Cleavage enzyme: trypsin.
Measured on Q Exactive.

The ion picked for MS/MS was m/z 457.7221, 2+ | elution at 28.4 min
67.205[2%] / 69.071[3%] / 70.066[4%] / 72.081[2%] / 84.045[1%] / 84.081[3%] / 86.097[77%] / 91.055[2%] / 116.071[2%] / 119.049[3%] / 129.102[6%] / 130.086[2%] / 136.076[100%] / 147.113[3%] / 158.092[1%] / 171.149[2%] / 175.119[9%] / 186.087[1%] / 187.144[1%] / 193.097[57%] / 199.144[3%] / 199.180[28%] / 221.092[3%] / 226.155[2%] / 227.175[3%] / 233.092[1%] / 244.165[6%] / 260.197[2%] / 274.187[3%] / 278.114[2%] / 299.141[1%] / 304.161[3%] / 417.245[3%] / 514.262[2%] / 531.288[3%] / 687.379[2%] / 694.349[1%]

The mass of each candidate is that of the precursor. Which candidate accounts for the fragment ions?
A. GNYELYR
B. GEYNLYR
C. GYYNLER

Best fit: C
b and y ions with a match: 1 for A, 1 for B and 6 for C.

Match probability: 99%
Fragment annotation: imm. E-H2O = 84.045, imm. L/I = 86.097, imm. Y = 136.076, y1-NH3 = 158.092, y1 = 175.119, a2 = 193.097, b2 = 221.092, internal YN = 278.114, y2 = 304.161, y3 = 417.245, y4-NH3 = 514.262, y4 = 531.288, y5 = 694.349